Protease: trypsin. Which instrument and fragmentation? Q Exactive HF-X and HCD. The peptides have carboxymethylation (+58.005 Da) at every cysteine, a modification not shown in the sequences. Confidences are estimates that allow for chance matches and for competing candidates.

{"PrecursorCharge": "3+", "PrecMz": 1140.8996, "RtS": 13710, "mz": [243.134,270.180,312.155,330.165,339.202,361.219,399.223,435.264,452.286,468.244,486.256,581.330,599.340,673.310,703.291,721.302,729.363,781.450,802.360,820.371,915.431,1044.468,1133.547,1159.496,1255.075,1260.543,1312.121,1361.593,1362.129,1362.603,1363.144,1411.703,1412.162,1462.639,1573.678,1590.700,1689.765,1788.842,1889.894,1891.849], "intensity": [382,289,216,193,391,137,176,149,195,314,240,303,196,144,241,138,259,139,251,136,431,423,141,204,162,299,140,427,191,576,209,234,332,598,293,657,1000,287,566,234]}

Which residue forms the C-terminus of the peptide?
The residue is arginine (R).

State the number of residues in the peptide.
32 residues long.

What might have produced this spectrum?
GVIESIVTIEDDFITVVQTTTDEGESGSHSVR
Posterior probability: 90%

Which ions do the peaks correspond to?
y16 1689.765, y15 1590.700, y14 1462.639, y13 isotope 1362.603, y18 1889.894, y9 915.431, y13 1361.593, y10 1044.468, int. IE 243.134, b5-H2O 468.244, b6-H2O 581.330, y12 1260.543, y15-NH3 1573.678, b3 270.180, y17 1788.842, y7 729.363, b5 486.256, int. IES-H2O 312.155, y11 1159.496, b6 599.340, int. IES 330.165, y25++ 1362.129, b4 399.223, y23++ 1255.075, b8-H2O 781.450, y3 361.219

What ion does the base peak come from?
Identity of m/z 1689.765: y16 - the last 16 residues (VQTTTDEGESGSHSVR), charge 1+.

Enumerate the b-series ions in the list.
b3, b4, b5 and b6.

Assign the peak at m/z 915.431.
The peak at m/z 915.431 is y9: the last 9 residues (GESGSHSVR), charge 1+.